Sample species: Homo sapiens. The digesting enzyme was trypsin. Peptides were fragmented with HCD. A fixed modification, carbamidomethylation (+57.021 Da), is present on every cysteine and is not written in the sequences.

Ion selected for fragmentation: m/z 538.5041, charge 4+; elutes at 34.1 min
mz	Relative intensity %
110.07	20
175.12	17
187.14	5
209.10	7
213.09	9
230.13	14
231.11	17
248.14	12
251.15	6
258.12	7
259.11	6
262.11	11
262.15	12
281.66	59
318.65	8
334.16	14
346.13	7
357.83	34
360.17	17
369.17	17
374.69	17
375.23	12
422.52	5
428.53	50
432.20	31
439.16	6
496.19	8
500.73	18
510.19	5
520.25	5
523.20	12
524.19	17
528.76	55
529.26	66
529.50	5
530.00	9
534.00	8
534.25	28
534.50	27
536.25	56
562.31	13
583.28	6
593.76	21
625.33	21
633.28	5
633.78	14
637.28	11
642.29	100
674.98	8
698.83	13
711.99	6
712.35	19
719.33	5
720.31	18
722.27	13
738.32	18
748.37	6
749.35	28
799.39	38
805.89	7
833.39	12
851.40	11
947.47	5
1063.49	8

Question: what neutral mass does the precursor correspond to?
2149.987 Da, i.e. (m/z − 1.00728) × 4.

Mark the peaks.
642.29 y12++, 281.66 y5++, 536.25 y10++, 428.53 y12+++, 357.83 y10+++, 432.20 y8++, 749.35 y14++, 534.25 parent-NH3++++, 534.50 parent-NH3++++ isotope, 593.76 y11++, 110.07 imm H, 500.73 y9++, 738.32 b7-NH3+, 374.69 y7++, 524.19 b5-NH3+, 175.12 y1+, 369.17 b7-H2O++, 633.78 y12-NH3++, 334.16 y9+++, 698.83 y13++, 562.31 y5+, 523.20 b5-H2O+, 262.11 b5-H2O++, 851.40 b8-NH3+, 637.28 b6-NH3+, 213.09 internal PD, 318.65 b6-H2O++, 534.00 parent-H2O++++, 674.98 y19+++, 1063.49 b10-NH3+, 209.10 internal AH, 805.89 y15++, 583.28 y16+++, 748.37 y7+, 251.15 internal HL, 439.16 internal DAHD, 633.28 y12-H2O++, 947.47 b9-H2O+

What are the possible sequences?
QSGMHLTLPDAHDADSGSRR (confidence 99%)

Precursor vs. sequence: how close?
Calculation gives m/z 538.5054, hence an error of -2.3 ppm.